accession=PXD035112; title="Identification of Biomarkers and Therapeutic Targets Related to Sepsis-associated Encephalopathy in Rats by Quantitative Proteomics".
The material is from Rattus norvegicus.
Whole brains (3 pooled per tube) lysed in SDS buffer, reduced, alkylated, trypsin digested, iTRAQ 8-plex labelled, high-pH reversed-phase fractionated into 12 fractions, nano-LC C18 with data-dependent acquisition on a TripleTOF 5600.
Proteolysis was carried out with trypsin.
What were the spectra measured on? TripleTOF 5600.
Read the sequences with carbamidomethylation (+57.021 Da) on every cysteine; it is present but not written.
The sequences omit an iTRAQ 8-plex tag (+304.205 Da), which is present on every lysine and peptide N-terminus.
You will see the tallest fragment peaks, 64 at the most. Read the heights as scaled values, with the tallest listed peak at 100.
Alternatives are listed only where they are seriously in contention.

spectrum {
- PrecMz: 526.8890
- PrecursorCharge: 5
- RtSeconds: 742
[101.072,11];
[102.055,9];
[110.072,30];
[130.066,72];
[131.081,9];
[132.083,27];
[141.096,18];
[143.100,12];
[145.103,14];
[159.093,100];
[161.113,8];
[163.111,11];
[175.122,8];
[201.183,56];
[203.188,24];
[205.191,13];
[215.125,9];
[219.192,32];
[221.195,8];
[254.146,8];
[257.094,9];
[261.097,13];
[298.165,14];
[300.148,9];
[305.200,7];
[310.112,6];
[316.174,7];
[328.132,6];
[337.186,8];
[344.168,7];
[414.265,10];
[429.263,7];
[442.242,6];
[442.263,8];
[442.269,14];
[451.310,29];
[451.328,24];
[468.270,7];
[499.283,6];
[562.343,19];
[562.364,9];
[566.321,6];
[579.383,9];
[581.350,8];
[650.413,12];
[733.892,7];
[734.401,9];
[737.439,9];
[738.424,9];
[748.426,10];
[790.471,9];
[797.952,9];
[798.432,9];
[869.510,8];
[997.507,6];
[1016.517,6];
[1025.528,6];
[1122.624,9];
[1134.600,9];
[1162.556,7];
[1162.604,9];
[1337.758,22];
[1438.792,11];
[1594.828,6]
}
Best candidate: HGTLRPGVTNEQLWSAQK
Est. probability: 0.90
Modifications: only the fixed ones | Chemical formula: C102[13C]14H188N34[15N]2O33 | Theoretical neutral mass: 2629.4550 Da | Precursor mass error: -17.6 ppm | Intensity explained: 33% | Source protein: Sideroflexin-5 (Sfxn5, Q8CFD0) | Order taken from the database: T3-R5, P6-N10, L13-W14
Interpreted peaks:
ion	m/z
Imm-Q	101.072
Imm-E	102.055
Imm-H	110.072
Imm-W	159.093
int PGV	254.146
b1	442.269
y1	451.310
b2	499.283
y2-NH3	562.343
y2	579.383
y3	650.413
b11++	733.892
y4	737.439
b5	869.510
b10	1337.758
b12	1594.828